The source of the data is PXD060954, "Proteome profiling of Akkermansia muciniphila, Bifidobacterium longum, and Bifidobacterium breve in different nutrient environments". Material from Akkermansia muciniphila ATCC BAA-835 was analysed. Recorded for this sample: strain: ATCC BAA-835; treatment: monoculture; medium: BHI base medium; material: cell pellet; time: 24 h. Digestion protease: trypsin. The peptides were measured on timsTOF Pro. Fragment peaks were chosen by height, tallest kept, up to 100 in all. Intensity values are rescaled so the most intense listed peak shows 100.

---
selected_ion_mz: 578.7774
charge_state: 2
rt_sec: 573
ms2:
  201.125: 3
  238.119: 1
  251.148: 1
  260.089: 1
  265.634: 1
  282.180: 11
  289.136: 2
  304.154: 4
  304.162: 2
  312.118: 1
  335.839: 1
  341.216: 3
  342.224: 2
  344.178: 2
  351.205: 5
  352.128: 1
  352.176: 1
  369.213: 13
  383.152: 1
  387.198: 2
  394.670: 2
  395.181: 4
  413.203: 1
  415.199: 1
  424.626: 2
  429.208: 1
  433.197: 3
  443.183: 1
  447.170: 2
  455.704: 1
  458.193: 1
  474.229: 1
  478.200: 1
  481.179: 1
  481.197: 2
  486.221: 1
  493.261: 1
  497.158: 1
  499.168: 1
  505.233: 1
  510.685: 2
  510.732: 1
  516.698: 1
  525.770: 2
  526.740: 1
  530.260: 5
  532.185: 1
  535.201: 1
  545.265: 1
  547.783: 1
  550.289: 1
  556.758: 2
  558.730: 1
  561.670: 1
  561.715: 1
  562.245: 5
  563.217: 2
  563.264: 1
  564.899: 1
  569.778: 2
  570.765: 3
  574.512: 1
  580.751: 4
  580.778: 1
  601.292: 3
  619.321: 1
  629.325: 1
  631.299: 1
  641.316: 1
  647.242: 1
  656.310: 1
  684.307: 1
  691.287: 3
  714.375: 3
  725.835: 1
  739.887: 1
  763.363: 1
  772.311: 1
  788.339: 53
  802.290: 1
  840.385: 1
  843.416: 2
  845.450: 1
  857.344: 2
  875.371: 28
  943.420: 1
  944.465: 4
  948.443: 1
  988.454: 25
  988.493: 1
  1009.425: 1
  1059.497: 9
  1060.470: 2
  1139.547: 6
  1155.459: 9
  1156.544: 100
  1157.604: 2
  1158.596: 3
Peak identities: b3 at 282.180 | y2 at 304.162 | a4 at 341.216 | b4-18 at 351.205 | b4 at 369.213 | y6^2+ at 394.670 | y3-18 at 415.199 | y3 at 433.197 | y8-17^2+ at 486.221 | y4 at 562.245 | precursor-18^2+ at 569.778 | y5 at 691.287 | y6 at 788.339 | y7 at 875.371 | y8 at 988.454 | y9 at 1059.497 | precursor at 1156.544
What it could be: {"PALSPEEEER": "99%"}
PTMs: none
Molecular formula: C48H77N13O20
Theoretical neutral mass: 1155.5408 Da
Precursor error: -0.5 ppm
Explained intensity: 65%
Cleavages seen: 8 of 9
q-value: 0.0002
Protein match: Transcriptional regulator, TetR family (Amuc_0377, B2UNA4)
Residues: 213-222
Protein's organism: Akkermansia muciniphila